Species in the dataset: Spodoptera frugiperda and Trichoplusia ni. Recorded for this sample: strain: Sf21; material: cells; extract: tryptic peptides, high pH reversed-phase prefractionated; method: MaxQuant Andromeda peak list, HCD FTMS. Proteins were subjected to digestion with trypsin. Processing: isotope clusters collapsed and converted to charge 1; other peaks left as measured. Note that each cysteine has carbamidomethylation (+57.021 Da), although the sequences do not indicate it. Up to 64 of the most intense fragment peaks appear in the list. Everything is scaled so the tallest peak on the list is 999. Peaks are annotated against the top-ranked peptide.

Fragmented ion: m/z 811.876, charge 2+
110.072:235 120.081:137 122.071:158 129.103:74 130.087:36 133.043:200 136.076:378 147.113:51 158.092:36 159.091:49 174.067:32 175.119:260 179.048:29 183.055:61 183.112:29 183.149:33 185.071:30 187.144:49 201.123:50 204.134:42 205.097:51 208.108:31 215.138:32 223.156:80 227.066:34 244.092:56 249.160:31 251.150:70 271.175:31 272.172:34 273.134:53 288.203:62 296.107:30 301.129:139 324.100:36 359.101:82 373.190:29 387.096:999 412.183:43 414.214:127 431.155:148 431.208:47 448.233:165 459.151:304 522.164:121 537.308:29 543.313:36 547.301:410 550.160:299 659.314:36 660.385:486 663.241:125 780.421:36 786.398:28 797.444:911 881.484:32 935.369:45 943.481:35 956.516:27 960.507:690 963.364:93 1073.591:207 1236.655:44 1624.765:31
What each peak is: 175.119 [y_1] | 288.203 [y_2] | 448.233 [y_3] | 547.301 [y_4] | 660.385 [y_5] | 797.444 [y_6] | 960.507 [y_7] | 1073.591 [y_8] | 1236.655 [y_9] | 227.066 [b_2] | 387.096 [b_3] | 550.160 [b_4] | 663.241 [b_5] | 963.364 [b_7] | 158.092 [y_1-NH3] | 271.175 [y_2-NH3] | 431.208 [y_3-NH3] | 780.421 [y_6-NH3] | 943.481 [y_7-NH3] | 359.101 [a_3] | 522.164 [a_4] | 935.369 [a_7] | 223.156 [HI-CO internal] | 251.150 [HI internal] | 273.134 [YH-CO internal] | 296.107 [CY-CO internal] | 301.129 [YH internal] | 324.100 [CY internal] | 373.190 [IVC internal] | 414.214 [LYH internal] | 110.072 [immonium H] | 133.043 [immonium C(cam)] | 136.076 [immonium Y]
Assignment: (pyro)-QDCYLYHIVCLR
Certainty: firm
Chemical formula: C72H107N19O20S2 | Backbone bonds with an ion: 10 of 11 | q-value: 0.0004 | Order taken from the database: Q1-D2